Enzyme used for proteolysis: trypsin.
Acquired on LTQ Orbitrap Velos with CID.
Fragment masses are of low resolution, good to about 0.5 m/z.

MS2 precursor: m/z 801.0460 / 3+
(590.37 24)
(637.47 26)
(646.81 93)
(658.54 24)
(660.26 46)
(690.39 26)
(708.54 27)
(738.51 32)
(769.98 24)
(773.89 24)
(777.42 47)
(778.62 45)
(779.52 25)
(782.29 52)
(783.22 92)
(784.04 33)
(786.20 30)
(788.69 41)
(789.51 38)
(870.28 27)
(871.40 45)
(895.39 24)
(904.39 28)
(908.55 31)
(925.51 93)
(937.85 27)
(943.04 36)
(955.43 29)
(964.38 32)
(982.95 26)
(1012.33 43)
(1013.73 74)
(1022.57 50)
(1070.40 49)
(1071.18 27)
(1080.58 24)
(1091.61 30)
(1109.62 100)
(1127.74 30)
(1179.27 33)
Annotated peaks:
b10++: 590.37
y5: 637.47
b11++: 646.81
b6: 660.26
b12++: 690.39
y6: 738.51
y15++: 871.40
b8: 904.39
y8: 908.55
b17-H2O++: 955.43
b17++: 964.38
y9: 1022.57
b19++ or y19++: 1070.40
y10-H2O: 1091.61
y10: 1109.62
Possible identities:
1. NM(+15.99)VDALDEM(+15.99)QISNIGTYVIDK (highly likely, 90%)
Formula: C101H165N25O38S2
Error: -1.1 ppm
Order not fixed by the main ion series: N1-L6, D7-E8, M9-Q10, I14-G15, V18-K21